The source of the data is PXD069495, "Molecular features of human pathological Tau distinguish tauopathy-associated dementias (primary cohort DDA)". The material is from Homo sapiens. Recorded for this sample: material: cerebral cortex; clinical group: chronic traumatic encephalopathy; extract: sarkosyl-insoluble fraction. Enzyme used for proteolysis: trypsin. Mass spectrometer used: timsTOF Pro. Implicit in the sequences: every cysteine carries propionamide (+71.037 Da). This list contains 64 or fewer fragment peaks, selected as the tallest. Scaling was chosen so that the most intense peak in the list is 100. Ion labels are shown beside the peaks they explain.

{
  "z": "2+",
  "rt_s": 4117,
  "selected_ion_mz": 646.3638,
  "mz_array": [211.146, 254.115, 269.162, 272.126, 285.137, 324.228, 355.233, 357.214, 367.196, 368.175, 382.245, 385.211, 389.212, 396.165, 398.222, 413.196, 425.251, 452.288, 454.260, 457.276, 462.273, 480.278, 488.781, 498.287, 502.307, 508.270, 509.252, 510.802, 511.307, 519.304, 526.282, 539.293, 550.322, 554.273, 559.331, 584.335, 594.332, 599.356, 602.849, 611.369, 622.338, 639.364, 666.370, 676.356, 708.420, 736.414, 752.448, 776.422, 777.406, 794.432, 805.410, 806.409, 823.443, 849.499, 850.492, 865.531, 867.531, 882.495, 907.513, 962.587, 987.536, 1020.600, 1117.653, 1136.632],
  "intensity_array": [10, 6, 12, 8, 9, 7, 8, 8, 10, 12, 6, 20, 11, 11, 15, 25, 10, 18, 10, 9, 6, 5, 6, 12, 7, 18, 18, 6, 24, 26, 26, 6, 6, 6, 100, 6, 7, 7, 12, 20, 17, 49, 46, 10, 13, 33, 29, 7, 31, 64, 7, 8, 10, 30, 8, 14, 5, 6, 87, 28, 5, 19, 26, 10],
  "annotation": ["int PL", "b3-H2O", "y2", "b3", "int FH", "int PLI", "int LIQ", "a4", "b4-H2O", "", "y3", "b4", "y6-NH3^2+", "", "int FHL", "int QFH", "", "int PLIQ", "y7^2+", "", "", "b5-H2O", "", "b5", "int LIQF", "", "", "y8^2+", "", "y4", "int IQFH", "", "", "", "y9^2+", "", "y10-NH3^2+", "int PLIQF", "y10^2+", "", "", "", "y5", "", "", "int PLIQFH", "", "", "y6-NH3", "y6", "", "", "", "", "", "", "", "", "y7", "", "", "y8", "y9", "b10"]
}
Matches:
1. SSPLIQFHLLH, 99%
PTMs: none; Theoretical neutral mass: 1290.7085 Da; Error: +3.6 ppm; Explained intensity: 64%; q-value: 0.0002; Taxon: Homo sapiens; Measured neutral mass: 1290.713 Da